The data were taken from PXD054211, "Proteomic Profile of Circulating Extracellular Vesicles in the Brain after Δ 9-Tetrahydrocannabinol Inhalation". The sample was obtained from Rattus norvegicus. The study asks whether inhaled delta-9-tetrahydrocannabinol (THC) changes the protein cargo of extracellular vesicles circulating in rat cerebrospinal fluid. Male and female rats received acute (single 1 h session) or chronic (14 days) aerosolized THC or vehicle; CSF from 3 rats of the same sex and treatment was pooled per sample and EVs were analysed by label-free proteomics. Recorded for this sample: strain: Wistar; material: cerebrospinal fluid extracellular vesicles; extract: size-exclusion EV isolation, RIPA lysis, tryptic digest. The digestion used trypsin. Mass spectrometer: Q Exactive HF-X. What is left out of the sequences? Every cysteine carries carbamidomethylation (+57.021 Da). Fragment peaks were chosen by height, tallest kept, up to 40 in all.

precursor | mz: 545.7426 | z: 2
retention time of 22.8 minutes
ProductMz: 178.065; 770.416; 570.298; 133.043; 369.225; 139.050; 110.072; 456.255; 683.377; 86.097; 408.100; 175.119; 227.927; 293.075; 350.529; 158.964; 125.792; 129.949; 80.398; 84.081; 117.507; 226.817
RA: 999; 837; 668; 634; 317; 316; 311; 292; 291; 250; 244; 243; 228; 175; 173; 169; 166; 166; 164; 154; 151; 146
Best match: CCSINSPPR
Estimated confidence: firm, 99%
Calculated monoisotopic mass: 1089.4695 Da | Precursor mass error: +1.0 ppm | Matched intensity: 56% | Bond coverage: 6 of 8 | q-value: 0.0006 | Protein's organism: Rattus norvegicus | Neutral mass: 1089.471 Da | Order not fixed by the main ion series: none
Peak labels: Imm-L/I 86.097; a1 133.043; y1 175.119; a2 293.075; y3 369.225; b3 408.100; y4 456.255; y5 570.298; y6 683.377; y7 770.416